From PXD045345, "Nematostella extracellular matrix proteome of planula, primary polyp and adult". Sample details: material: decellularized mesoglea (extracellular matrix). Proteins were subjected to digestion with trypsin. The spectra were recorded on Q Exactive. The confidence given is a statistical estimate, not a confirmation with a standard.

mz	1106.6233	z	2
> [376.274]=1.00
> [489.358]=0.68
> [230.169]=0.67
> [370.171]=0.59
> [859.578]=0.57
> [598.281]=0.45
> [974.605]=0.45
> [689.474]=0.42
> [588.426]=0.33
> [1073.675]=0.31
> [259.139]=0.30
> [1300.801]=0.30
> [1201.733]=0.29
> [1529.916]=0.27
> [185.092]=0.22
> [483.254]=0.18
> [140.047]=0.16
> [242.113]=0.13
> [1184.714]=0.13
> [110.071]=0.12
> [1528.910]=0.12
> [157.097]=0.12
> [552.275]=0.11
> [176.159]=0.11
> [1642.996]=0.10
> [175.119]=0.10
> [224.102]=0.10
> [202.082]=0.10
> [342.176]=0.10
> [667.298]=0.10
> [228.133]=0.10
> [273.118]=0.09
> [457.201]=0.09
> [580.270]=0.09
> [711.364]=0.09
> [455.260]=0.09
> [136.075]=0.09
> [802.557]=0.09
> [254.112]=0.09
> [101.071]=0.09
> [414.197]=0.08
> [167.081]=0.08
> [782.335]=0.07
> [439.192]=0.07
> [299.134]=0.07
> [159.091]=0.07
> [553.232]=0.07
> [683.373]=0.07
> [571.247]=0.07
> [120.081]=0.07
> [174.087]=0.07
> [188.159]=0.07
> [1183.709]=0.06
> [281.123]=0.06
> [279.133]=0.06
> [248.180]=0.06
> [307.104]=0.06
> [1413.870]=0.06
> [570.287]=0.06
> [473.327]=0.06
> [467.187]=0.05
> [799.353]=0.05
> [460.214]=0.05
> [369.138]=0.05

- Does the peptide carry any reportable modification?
  Yes, list a TMT 6/10/11-plex tag on K19.

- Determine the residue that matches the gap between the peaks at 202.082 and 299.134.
  A residue mass of 97.053, that of proline (P), matches the observed gap of 97.052.

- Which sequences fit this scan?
  - NSPSGQIDIVQVDGLTVLK(tmt): 99%

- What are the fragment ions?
  101.071: Q immonium; 157.097: int SP-CO; 167.081: int SP-H2O; 174.087: a(2)+; 185.092: int SP; 202.082: b(2)+; 224.102: int PSG-H2O; 228.133: int VQ; 230.169: whole tag; 242.113: int PSG; 273.118: int SGQ; 281.123: b(3)-H2O+; 299.134: b(3)+; 369.138: b(4)-NH3+; 370.171: int PSGQ; 376.274: y(1)+; 414.197: int GQID; 483.254: int PSGQI; 489.358: y(2)+; 553.232: b(6)-H2O+; 571.247: b(6)+; 588.426: y(3)+; 598.281: int PSGQID; 667.298: b(7)-NH3+; 689.474: y(4)+; 782.335: b(8)-NH3+; 799.353: b(8)+; 802.557: y(5)+; 859.578: y(6)+; 974.605: y(7)+; 1073.675: y(8)+; 1184.714: y(9)-NH3+; 1201.733: y(9)+; 1300.801: y(10)+; 1413.870: y(11)+; 1528.910: y(12)+

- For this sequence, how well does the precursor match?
  A theoretical m/z of 1106.6230 puts the error at +0.3 ppm.

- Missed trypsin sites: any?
  Missed cleavages: none.

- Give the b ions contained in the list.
  b2, b3, b6 and b8.